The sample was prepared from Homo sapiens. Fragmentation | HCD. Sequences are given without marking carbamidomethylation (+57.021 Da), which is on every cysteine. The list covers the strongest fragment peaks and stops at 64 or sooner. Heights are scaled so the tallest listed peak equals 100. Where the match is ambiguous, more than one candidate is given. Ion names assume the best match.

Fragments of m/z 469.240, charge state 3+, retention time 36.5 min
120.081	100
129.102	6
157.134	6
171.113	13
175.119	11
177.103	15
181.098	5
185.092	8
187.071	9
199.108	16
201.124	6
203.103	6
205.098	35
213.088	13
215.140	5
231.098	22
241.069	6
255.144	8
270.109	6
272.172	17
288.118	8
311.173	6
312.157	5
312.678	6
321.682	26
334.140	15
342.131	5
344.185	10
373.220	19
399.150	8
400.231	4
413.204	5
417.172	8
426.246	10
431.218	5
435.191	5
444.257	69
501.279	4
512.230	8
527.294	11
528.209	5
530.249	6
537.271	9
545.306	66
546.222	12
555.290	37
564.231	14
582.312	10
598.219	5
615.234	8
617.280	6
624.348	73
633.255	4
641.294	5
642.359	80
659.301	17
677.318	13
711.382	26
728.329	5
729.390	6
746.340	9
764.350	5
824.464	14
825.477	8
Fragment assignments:
120.081: Imm-F
171.113: internal PT-CO
175.119: y1
177.103: a2
181.098: internal PT-H2O
185.092: internal SP
187.071: internal GE
199.108: internal PT
201.124: internal LS
203.103: internal ET-CO
205.098: b2
213.088: internal ET-H2O
231.098: internal ET
255.144: y2-NH3
270.109: internal GET-H2O
272.172: y2
288.118: internal GET
312.678: y6-H2O++
321.682: y6++
334.140: b3
344.185: internal TEL
373.220: y3
426.246: y4-H2O
435.191: b4
444.257: y4
527.294: y5-H2O
545.306: y5
546.222: b5-H2O
564.231: b5
624.348: y6-H2O
642.359: y6
659.301: b6-H2O
677.318: b6
711.382: y7-H2O
729.390: y7
746.340: b7-H2O
764.350: b7
824.464: y8-H2O
Peptide matches:
1) FGETELSPTATPR 90%
Modified residues: none | Molecular formula: C61H96N16O22 | Explained intensity: 81% | Bond coverage: 11 of 12 | Protein: NFATC2-interacting protein (NFATC2IP, Q8NCF5) | Taxon: Homo sapiens | Observed mass: 1404.698 Da